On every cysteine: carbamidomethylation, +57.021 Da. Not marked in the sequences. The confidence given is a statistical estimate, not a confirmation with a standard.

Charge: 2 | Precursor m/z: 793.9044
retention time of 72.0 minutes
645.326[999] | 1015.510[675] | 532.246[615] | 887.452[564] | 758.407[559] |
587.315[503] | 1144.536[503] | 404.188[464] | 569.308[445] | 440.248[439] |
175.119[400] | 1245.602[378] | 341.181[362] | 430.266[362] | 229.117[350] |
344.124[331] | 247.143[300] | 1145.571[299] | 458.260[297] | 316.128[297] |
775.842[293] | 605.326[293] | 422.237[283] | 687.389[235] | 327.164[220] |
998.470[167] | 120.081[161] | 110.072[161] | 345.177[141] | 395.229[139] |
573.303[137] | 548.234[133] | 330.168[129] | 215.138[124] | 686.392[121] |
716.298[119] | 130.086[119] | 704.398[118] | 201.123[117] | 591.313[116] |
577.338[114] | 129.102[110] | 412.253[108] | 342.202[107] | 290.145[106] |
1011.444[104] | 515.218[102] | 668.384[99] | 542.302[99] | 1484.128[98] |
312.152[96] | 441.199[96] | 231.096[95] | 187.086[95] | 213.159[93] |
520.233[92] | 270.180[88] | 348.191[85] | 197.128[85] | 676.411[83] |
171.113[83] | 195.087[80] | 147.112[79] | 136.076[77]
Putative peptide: IDLTEQEIIQNDR (confident, 99%)
Modifications: none | Cleavages seen: 10 of 12 | From protein: Tuftelin-interacting protein 11 (TFIP11, Q9UBB9) | Taxon: Homo sapiens
Fragment matches:
645.326[999] y5 | 1015.510[675] y8 | 532.246[615] y4 | 887.452[564] y7 | 758.407[559] y6 |
587.315[503] n/a | 1144.536[503] n/a | 404.188[464] y3 | 569.308[445] n/a | 440.248[439] n/a |
175.119[400] y1 | 1245.602[378] y10 | 341.181[362] n/a | 430.266[362] n/a | 229.117[350] b2 |
344.124[331] n/a | 247.143[300] n/a | 1145.571[299] n/a | 458.260[297] n/a | 316.128[297] n/a |
775.842[293] n/a | 605.326[293] n/a | 422.237[283] n/a | 687.389[235] n/a | 327.164[220] n/a |
998.470[167] n/a | 120.081[161] n/a | 110.072[161] n/a | 345.177[141] n/a | 395.229[139] n/a |
573.303[137] n/a | 548.234[133] n/a | 330.168[129] n/a | 215.138[124] n/a | 686.392[121] n/a |
716.298[119] n/a | 130.086[119] n/a | 704.398[118] n/a | 201.123[117] a2 | 591.313[116] n/a |
577.338[114] n/a | 129.102[110] n/a | 412.253[108] n/a | 342.202[107] b3 | 290.145[106] y2 |
1011.444[104] n/a | 515.218[102] y4-NH3 | 668.384[99] n/a | 542.302[99] n/a | 1484.128[98] n/a |
312.152[96] n/a | 441.199[96] n/a | 231.096[95] n/a | 187.086[95] n/a | 213.159[93] n/a |
520.233[92] n/a | 270.180[88] n/a | 348.191[85] n/a | 197.128[85] n/a | 676.411[83] n/a |
171.113[83] n/a | 195.087[80] n/a | 147.112[79] n/a | 136.076[77] n/a

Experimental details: Organism(s): Homo sapiens. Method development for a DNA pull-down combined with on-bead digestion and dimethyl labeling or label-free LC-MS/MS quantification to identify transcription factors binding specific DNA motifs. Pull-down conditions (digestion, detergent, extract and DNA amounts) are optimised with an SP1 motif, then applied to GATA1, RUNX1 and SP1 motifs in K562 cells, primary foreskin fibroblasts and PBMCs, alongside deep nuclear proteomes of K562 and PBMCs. Sample conditions: strain: K562; treatment: none (nuclear proteome); extract: nuclear extract, FASP digest; method: label-free, SAX fractionation; fraction: SAX pH 4. Fragmentation used: HCD.